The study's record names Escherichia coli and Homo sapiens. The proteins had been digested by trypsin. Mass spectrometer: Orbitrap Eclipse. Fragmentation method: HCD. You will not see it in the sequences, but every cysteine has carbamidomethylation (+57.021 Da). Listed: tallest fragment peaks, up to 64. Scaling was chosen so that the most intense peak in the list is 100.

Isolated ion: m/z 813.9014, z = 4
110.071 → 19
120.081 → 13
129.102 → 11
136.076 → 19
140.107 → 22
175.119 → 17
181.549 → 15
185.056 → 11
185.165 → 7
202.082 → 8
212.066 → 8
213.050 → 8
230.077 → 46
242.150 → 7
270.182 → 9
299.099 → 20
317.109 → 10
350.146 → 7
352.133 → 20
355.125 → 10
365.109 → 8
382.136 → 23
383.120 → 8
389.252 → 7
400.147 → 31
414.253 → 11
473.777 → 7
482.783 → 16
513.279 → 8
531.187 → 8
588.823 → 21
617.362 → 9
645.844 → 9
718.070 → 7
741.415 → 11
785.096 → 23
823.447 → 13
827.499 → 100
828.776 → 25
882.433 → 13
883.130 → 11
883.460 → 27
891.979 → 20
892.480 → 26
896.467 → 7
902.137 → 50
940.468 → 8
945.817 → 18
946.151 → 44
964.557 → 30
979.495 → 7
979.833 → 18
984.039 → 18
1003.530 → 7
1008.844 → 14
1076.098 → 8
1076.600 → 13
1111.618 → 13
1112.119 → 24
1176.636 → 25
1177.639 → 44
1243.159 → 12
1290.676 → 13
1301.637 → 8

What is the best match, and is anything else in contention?
DNSTMGYMMAK[Propionyl]K[Propionyl]HLEINPDHPIVETLR
Match probability: 0.90

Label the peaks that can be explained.
  827.499 y7
  902.137 y22(3+)
  230.077 b2
  946.151 y23(3+) iso1
  400.147 b4-H2O
  964.557 y8
  883.460 y15-NH3(2+)
  892.480 y15(2+) iso1
  1176.636 y10
  828.776 y20(3+)
  1112.119 y18(2+) iso1
  785.096 y19(3+)
  588.823 y10(2+)
  352.133 internal-MGY
  299.099 b3-H2O
  891.979 y15(2+)
  110.071 imm. H
  136.076 imm. Y
  979.833 y24(3+) iso1
  945.817 y23(3+)
  984.039 y16(2+)
  175.119 y1
  482.783 y8(2+)
  823.447 y14(2+)
  1290.676 y11
  1111.618 y18(2+)
  1076.600 y17(2+) iso1
  741.415 y18(3+)
  414.253 y7(2+)
  883.130 y21(3+)
  317.109 b3
  645.844 y11(2+)
  617.362 y5
  531.187 b5-H2O
  1076.098 y17(2+)
  212.066 b2-H2O
  202.082 a2
  213.050 b2-NH3
  979.495 y24(3+)
  473.777 y8-H2O(2+)
  389.252 y3
  350.146 internal-PDH

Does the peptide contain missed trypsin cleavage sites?
Zero.

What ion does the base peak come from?
m/z 827.499 corresponds to y7, i.e. the last 7 residues (PIVETLR), charge 1+.

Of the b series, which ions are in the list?
b2 and b3.

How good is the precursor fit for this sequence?
Theoretical m/z = 813.9017, thus error = -0.4 ppm.